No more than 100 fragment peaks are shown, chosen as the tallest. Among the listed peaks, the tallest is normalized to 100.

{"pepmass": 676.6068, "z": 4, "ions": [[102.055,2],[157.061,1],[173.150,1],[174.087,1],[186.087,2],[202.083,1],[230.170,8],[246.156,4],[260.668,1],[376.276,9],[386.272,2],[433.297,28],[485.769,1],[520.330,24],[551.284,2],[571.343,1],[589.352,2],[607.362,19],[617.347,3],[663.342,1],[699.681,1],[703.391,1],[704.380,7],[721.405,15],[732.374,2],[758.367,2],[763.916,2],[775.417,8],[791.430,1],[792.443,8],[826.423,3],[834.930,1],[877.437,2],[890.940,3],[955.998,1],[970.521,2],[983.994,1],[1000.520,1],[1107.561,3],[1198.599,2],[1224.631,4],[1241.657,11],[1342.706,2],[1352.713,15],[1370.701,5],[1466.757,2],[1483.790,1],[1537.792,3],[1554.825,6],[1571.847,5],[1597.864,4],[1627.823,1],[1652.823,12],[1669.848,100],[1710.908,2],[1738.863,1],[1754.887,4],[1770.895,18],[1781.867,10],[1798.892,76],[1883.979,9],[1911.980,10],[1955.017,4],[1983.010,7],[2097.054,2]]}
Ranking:
1. [TMT6plex]-RQAQQERDELADEIANSSGK[TMT6plex], 0.99
Mods: a TMT 6/10/11-plex tag on the N-terminus and a TMT 6/10/11-plex tag on K20 | Error: -0.3 ppm | Share of listed intensity explained: 87% | Bond coverage: 14 of 19 | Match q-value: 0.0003 | From protein: Myosin-9 (MYH9, Q258K2) | Location: 1697-1716 | Protein's organism: Canis lupus | Neutral mass: 2702.398 Da
Annotated peaks: 102.055 (imm(E)), 174.087 (NS-CO internal), 186.087 (AN internal), 202.083 (NS internal), 230.170 (tag ion), 260.668 (y3 2+), 376.276 (y1), 386.272 (b1), 433.297 (y2), 485.769 (b6 2+), 520.330 (y3), 589.352 (y4-H2O), 607.362 (y4), 703.391 (y5-H2O), 704.380 (y5-NH3), 721.405 (y5), 775.417 (y6-NH3), 792.443 (y6), 826.423 (b12-H2O 2+), 890.940 (b13-H2O 2+), 970.521 (b6), 1224.631 (b8-NH3), 1241.657 (b8), 1342.706 (a9), 1370.701 (b9), 1466.757 (b10-NH3), 1483.790 (b10), 1537.792 (b11-NH3), 1554.825 (b11), 1652.823 (b12-NH3), 1669.848 (b12), 1770.895 (a13), 1781.867 (b13-NH3), 1798.892 (b13), 1883.979 (a14), 1911.980 (b14), 1955.017 (a15), 1983.010 (b15), 2097.054 (b16)

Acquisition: Organism(s): Canis lupus familiaris. Conditions of this sample: strain: MDCK-II. The protein sample was treated with trypsin for digestion. MS used: Orbitrap Fusion Lumos.